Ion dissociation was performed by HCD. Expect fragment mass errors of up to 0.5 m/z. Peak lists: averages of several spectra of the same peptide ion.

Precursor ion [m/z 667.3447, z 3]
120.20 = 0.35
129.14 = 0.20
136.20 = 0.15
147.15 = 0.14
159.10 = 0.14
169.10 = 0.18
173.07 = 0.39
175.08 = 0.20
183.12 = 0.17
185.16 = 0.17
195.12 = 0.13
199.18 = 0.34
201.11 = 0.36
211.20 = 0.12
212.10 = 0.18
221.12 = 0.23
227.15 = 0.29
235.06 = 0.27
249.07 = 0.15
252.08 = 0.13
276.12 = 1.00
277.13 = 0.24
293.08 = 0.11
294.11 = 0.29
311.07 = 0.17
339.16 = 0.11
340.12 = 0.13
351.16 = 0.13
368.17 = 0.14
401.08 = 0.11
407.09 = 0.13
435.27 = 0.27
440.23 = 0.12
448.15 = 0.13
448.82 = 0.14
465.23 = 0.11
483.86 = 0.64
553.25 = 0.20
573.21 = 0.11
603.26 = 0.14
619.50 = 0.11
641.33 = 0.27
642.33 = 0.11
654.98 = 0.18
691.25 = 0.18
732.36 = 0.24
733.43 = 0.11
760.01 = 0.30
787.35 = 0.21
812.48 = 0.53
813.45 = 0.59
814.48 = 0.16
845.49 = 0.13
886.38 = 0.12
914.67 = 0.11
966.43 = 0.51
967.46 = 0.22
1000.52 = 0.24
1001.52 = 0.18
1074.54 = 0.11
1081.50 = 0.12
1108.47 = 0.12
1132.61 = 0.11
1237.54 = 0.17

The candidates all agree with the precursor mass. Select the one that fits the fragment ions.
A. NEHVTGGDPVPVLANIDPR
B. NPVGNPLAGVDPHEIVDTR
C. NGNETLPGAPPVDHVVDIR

Choice B (NPVGNPLAGVDPHEIVDTR). b and y ions that find a matching peak: 3 for A, 16 for B and 3 for C.

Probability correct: 0.99
Fragment matches: y2 (276.12) | y8 2+ (483.86) | y8 (966.43) | y14 2+ (760.01) | b3-NH3 (294.11) | y7 2+ (435.27) | y6 (732.36) | y8 isotope (967.46) | y1 (175.08) | y12 2+ (654.98) | b2 (212.10) | y11 (1237.54) | b3 (311.07) | b4 (368.17) | y5 (603.26) | y16 2+ (845.49) | b2-NH3 (195.12) | b4-NH3 (351.16) | y9 (1081.50) | b5-NH3 (465.23) | b3-H2O (293.08) | y6 isotope (733.43) | y11 2+ (619.50)